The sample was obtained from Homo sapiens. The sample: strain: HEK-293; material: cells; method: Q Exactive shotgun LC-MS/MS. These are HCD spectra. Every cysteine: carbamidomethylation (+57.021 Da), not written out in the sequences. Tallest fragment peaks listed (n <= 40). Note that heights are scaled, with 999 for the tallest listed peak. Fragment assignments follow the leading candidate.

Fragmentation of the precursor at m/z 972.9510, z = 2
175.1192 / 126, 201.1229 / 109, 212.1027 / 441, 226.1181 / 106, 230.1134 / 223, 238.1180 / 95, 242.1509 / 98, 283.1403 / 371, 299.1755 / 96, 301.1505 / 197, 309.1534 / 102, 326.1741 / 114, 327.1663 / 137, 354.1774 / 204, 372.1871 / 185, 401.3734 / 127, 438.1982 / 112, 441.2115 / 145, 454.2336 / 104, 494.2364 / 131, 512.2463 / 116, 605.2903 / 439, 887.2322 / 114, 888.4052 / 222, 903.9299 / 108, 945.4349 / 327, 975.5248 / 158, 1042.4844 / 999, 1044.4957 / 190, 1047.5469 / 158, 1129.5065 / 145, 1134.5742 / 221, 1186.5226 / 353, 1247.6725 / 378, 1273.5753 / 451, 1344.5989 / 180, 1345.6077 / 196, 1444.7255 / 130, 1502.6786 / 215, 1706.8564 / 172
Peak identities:
- 1042.48: y12
- 1273.58: y15
- 212.10: b3-H2O
- 605.29: y7
- 283.14: b4-H2O
- 1186.52: y14
- 945.43: y11
- 230.11: b3
- 888.41: y10
- 1502.68: y18
- 354.18: b5-H2O
- 301.15: b4
- 1345.61: y16 M+1
- 372.19: b5
- 1344.60: y16
- 1129.51: y13
- 512.25: b7-H2O
- 438.20: int PGPGE
- 309.15: int PGPG
Leading candidate: ASAAAASAASGSPGPGEGSAGGEK
Certainty: 99%
Modified residues: none | Matched intensity: 64% | Measured neutral mass: 1943.887 Da | Stretches of unproven order: A1-A3, S7-A8, P15-E17, G18-K24